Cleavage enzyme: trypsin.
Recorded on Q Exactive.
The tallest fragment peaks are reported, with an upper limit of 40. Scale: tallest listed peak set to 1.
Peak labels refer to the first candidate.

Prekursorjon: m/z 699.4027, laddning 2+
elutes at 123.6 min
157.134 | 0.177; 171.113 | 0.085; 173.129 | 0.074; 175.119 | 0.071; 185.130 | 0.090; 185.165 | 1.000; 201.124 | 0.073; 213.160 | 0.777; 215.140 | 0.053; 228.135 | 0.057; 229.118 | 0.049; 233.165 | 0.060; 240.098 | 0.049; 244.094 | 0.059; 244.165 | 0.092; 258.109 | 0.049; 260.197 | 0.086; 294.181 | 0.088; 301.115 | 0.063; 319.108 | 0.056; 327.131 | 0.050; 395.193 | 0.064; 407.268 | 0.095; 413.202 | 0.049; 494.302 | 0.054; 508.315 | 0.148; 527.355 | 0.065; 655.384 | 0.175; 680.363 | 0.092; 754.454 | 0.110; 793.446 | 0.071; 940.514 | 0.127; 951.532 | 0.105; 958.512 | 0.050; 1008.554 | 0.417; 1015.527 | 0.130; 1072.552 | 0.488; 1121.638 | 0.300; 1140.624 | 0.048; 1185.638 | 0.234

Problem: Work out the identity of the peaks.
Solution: 260.197 [y2+], 407.268 [y3+], 508.315 [y4+], 655.384 [y5+], 754.454 [y6+], 958.512 [y8+], 1015.527 [y9+], 1072.552 [y10+], 1185.638 [y11+], 213.160 [b2+], 951.532 [y9-CH4SO+], 1008.554 [y10-CH4SO+], 1121.638 [y11-CH4SO+], 185.165 [a2+], 171.113 [int(IG)], 228.135 [int(IGG)], 319.108 [int(GGGM[+15.9949])]

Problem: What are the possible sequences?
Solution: LVIGGGM[+15.9949]VFTFLK - 0.99

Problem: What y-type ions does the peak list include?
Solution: y2, y3, y4, y5, y6, y8, y9, y10 and y11.

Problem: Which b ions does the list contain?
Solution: b2.

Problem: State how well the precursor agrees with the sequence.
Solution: m/z (calc) = 699.3967; error = +8.6 ppm.